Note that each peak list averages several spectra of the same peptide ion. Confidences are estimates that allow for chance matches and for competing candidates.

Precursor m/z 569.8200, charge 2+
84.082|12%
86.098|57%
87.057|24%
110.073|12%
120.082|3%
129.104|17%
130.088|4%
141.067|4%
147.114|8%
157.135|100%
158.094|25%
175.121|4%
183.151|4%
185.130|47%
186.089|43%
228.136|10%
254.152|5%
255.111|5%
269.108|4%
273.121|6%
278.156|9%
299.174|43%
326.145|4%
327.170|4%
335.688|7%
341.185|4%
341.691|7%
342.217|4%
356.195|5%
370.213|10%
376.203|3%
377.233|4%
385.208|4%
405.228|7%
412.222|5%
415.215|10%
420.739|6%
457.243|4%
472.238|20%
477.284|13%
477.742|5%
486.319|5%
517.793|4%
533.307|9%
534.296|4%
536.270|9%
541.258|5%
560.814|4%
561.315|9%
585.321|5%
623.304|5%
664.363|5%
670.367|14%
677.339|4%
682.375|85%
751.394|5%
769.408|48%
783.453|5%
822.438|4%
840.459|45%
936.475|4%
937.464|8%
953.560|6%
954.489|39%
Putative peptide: NALGLHTAVSR [very high]
Theoretical neutral mass: 1137.6255 Da; Matched intensity: 32%; Protein match: UTP pyrophosphatase (ygjP, P42597); Location: 79-89; Organism: Escherichia coli; Order not fixed by the main ion series: N1-A2, T7-S10
Peak annotations: 175.121 [y1], 533.307 [y5], 670.367 [y6], 335.688 [y6^2], 783.453 [y7], 420.739 [y8^2], 953.560 [y9], 477.284 [y9^2], 186.089 [b2], 299.174 [b3], 356.195 [b4], 87.057 [a1], 158.094 [a2], 560.814 [precursor-18^2], 561.315 [precursor-17^2], 86.098 [imm L/I], 110.073 [imm H]

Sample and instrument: The sample under study is from Escherichia coli. Frag. method: HCD.